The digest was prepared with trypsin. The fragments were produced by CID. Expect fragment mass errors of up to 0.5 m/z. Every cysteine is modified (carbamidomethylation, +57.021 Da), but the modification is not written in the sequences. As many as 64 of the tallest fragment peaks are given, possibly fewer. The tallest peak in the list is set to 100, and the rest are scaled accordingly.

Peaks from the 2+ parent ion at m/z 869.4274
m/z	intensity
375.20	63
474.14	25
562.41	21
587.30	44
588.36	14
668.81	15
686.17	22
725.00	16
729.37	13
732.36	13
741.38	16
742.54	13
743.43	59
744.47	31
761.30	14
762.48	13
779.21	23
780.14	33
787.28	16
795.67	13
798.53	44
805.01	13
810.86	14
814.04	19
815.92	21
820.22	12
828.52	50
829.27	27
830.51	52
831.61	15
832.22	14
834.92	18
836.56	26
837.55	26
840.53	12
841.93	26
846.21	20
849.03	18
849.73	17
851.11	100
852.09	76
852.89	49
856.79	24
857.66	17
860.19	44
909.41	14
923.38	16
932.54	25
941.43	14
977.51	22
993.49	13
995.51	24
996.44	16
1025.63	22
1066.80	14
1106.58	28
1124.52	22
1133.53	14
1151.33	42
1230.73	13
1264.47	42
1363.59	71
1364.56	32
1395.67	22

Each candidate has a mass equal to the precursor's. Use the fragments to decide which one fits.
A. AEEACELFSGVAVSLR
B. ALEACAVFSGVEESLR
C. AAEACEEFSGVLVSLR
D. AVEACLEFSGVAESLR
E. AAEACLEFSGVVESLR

The peptide is AAEACEEFSGVLVSLR (C). Ion matches (b and y): 4 for A, 3 for B, 15 for C, 2 for D and 6 for E.

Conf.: near certain
Peak annotations: y3 = 375.20; y4 = 474.14; y5 = 587.30; y5 M+1 = 588.36; y7 = 743.43; y7 M+1 = 744.47; b7 = 761.30; y14^2+ = 798.53; y8 = 830.51; y8 M+1 = 831.61; precursor-18^2+ = 860.19; y9 = 977.51; y10 = 1106.58; b11 = 1151.33; b12 = 1264.47; b13 = 1363.59; b13 M+1 = 1364.56; y12 = 1395.67